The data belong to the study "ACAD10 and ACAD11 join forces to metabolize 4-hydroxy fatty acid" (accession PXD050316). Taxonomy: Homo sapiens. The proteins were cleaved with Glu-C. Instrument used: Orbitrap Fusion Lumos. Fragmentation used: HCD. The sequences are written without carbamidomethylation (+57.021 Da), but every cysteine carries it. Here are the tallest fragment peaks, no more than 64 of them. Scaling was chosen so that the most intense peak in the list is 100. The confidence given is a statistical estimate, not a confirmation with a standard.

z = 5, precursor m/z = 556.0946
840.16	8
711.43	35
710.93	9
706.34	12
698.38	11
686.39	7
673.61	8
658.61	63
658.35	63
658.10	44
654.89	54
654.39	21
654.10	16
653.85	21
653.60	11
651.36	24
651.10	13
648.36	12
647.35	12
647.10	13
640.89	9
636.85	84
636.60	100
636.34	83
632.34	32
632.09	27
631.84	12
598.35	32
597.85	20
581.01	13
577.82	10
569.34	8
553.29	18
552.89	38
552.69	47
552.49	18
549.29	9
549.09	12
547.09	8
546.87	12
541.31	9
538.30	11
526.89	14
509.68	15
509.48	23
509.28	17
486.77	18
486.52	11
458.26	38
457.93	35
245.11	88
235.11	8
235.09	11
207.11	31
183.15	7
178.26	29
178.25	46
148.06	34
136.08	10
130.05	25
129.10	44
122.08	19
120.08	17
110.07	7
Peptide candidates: {"SFINNLRRRVDQLKSDQSRLDSE": 0.90}
Elemental formula: C115H194N40O40 | Theoretical neutral mass: 2775.4376 Da | Precursor error: -0.4 ppm | Bonds covered: 8 of 22 | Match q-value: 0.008 | Source protein: Keratin, type II cytoskeletal 1 (KRT1, P04264) | Position in protein: 233-255 | Protein's organism: Homo sapiens | Stretches of unproven order: S1-F2, I3-D11, Q12-L13, S15-D16, S18-D21
Ions assigned: 120.08 -> immonium F, 130.05 -> y1-H2O, 148.06 -> y1, 207.11 -> a2, 235.09 -> y2, 235.11 -> b2, 457.93 -> b11 3+, 458.26 -> b11 3+ iso1, 509.28 -> y21 5+, 509.48 -> y21 5+ iso1, 509.68 -> y21 5+ iso2, 538.30 -> b13 3+, 552.49 -> parent-H2O 5+, 552.69 -> parent-NH3 5+, 552.89 -> parent-NH3 5+ iso1, 581.01 -> b14 3+, 648.36 -> b16 3+, 686.39 -> b11 2+, 706.34 -> y6